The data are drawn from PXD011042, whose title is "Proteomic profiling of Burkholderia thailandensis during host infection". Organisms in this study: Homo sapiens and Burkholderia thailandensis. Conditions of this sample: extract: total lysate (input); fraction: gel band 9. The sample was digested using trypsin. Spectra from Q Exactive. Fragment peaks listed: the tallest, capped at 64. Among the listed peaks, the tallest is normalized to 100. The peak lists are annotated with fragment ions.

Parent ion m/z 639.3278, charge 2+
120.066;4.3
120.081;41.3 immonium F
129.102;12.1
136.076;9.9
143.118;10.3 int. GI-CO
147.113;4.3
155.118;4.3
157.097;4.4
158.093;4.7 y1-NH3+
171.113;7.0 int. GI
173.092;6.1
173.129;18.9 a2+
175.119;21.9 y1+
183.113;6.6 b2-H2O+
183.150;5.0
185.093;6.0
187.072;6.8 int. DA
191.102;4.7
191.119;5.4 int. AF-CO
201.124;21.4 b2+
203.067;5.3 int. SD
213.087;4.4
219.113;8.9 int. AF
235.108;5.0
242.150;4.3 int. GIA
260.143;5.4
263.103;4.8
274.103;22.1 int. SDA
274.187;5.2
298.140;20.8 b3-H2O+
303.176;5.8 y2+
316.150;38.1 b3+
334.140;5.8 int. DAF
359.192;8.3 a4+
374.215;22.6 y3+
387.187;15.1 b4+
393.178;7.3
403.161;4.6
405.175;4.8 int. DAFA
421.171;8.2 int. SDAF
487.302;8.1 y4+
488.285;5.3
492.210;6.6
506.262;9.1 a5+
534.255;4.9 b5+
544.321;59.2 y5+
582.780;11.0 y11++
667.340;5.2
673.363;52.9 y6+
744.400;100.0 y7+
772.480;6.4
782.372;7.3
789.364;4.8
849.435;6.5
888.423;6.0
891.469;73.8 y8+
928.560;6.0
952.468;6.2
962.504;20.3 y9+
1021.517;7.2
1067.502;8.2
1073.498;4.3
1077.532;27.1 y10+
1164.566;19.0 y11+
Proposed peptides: {"LSDAFAEGIAQR": "confident"}
Formula: C55H88N16O19
Monoisotopic mass: 1276.6412 Da
Precursor error: -0.1 ppm
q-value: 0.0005
From protein: Glycine--tRNA ligase beta subunit (glyS, A0AAW9D2T9)
Precursor neutral mass: 1276.641 Da